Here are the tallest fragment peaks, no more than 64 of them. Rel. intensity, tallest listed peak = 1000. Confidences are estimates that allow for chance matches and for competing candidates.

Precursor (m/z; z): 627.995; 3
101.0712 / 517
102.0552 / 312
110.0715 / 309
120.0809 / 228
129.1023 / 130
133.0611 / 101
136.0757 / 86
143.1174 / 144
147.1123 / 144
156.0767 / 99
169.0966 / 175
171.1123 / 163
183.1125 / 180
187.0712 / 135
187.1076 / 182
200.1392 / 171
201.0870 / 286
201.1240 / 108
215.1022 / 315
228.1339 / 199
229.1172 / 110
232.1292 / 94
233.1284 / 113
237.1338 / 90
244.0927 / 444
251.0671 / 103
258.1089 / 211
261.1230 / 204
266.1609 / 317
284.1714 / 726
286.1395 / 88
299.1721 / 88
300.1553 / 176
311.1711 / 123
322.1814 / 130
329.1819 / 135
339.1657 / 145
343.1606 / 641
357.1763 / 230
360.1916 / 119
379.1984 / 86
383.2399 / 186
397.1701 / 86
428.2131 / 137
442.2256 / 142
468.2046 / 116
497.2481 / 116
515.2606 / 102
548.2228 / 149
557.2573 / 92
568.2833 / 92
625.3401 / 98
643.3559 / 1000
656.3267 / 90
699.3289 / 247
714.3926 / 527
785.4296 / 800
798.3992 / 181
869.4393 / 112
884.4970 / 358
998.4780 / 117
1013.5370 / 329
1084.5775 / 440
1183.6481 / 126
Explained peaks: y_1 +K at 147.1123; y_2 +H at 284.1714; y_3 +V at 383.2399; y_5 +PY at 643.3559; y_5^2 at 322.1814; y_6 +A at 714.3926; y_7 +A at 785.4296; y_8 +V at 884.4970; y_9 +E at 1013.5370; y_10 +A at 1084.5775; y_11 +V at 1183.6481; b_2 +VD at 215.1022; b_3 +Q at 343.1606; b_4 +V at 442.2256; b_7 +EGA at 699.3289; b_8 +V at 798.3992; b_9 +A at 869.4393; b_10 +E at 998.4780; y_1-H2O at 129.1023; y_2-H2O at 266.1609; a_2 at 187.1076; AV-CO internal at 143.1174; AP internal at 169.0966; AV internal at 171.1123; EG internal at 187.0712; QV-CO internal at 200.1392; AE internal at 201.0870; VE-CO internal at 201.1240; QV internal at 228.1339; VE internal at 229.1172; PY-CO internal at 233.1284; VH internal at 237.1338; DQ internal at 244.0927; EGA internal at 258.1089; PY internal at 261.1230; VEG internal at 286.1395; GAVA internal at 299.1721; VAE internal at 300.1553; QVE-H2O internal at 339.1657; QVE internal at 357.1763; PYV internal at 360.1916; PYVH internal at 497.2481; Imm-Q at 101.0712; Imm-E at 102.0552; Imm-H at 110.0715; Imm-Y at 136.0757
Proposed peptide: VDQVEGAVAEVAAPYVHK
Match confidence: very strong
Could also be: none found
PTMs: none
Formula: C84H132N22O27
Calculated mass: 1880.9632 Da
Matched intensity: 85%
Bonds covered: 13 of 17
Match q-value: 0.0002
From protein: Uncharacterized protein (D9Q98_001600, A0A9D4TUM8)
Species: Chlorella vulgaris
Precursor neutral mass: 1880.963 Da
Stretches of unproven order: V1-D2, E5-A7, P14-Y15

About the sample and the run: Taxon: Chlorella vulgaris. The protein sample was treated with trypsin for digestion. Run on Q Exactive, fragmented with HCD.